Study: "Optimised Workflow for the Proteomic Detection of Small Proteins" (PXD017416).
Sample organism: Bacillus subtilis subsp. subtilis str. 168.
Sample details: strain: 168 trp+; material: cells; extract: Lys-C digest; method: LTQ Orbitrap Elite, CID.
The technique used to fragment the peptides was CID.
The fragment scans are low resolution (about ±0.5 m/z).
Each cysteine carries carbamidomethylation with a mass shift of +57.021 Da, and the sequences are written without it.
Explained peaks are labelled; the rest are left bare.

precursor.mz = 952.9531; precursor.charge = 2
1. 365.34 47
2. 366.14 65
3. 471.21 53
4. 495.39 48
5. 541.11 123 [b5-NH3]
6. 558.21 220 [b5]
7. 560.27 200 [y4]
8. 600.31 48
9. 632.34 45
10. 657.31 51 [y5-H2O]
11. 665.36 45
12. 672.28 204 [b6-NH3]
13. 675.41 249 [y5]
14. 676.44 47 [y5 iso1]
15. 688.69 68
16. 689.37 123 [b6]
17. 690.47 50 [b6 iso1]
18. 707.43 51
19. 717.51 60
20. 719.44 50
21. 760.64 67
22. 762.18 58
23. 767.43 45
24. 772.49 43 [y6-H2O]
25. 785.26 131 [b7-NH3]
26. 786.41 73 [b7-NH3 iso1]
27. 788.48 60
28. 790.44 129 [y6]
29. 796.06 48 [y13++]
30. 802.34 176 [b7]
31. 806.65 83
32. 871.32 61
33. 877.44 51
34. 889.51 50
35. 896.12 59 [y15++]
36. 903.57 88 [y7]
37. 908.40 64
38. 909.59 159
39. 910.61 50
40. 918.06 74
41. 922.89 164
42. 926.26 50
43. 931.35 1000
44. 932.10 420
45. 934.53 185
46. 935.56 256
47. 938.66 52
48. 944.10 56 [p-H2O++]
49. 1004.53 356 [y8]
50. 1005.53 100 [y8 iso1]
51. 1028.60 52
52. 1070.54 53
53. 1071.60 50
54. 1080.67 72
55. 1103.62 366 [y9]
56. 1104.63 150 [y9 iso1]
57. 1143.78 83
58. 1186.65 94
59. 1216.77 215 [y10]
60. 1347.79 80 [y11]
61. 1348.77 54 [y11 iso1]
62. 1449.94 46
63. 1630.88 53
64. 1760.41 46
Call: [Carbamyl]-AAENEMIVTLDDQERK
Estimated confidence: moderate, 80%
Close rivals: other, very low, 20%